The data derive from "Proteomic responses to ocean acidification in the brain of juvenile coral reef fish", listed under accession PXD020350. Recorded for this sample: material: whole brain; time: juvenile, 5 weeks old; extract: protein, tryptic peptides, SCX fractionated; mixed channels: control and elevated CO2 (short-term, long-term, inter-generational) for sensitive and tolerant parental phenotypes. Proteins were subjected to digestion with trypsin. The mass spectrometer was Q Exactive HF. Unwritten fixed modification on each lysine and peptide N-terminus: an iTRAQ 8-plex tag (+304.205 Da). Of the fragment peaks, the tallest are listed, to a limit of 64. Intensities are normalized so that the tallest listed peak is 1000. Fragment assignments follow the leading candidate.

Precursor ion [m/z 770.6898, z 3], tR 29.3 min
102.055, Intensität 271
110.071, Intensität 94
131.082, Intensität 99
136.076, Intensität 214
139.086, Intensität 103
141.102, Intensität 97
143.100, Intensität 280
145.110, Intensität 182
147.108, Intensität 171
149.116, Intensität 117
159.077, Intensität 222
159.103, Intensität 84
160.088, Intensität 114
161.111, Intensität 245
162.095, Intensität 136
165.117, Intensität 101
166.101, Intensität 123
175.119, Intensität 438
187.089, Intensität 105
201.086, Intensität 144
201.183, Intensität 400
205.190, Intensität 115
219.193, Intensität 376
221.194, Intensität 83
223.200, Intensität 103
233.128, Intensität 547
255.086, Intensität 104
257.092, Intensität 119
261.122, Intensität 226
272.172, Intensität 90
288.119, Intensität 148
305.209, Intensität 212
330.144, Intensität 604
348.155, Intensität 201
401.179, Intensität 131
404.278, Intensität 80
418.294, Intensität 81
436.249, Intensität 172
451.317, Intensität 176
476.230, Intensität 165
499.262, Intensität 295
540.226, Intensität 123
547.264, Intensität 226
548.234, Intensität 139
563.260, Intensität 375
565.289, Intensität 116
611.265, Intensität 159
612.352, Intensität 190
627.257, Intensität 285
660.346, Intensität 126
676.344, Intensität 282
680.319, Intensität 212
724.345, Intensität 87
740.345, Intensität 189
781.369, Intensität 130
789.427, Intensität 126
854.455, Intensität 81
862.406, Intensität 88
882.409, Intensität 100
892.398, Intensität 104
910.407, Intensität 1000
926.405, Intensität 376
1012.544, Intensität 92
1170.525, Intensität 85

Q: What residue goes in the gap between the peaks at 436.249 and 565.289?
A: They sit 129.040 apart, and that matches glutamate (E) (residue mass 129.043).

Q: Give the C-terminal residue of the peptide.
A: R, arginine.

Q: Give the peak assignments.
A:
y1	175.12
y4	540.23
y5	627.26
y6	740.35
b1	436.25
b2	565.29
b3	680.32
b4	781.37
b5	910.41
b7	1170.53
y4-CH4SO	476.23
y5-CH4SO	563.26
y6-CH4SO	676.34
y7-CH4SO	789.43
b5-H2O	892.40
a5	882.41
internal-SAE	288.12
internal-PYS-H2O	330.14
internal-PYS	348.16
internal-PYSAE	548.23
immonium E	102.06
immonium Y	136.08
whole tag	305.21

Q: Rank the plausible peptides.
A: MEDTEPYSAELLSAM(+15.99)M(+15.99)R (99%)

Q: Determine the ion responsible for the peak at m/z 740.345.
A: The ion at m/z 740.345 is y6, corresponding to the last 6 residues (LSAMMR), charge 1+.

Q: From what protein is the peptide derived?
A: Guanine nucleotide-binding protein G(o) subunit alpha (A0A3Q1I201), residues 114 to 130; number of other genes with the same peptide: 1.

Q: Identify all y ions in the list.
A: y1, y4, y5 and y6.

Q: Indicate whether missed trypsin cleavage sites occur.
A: The peptide contains none.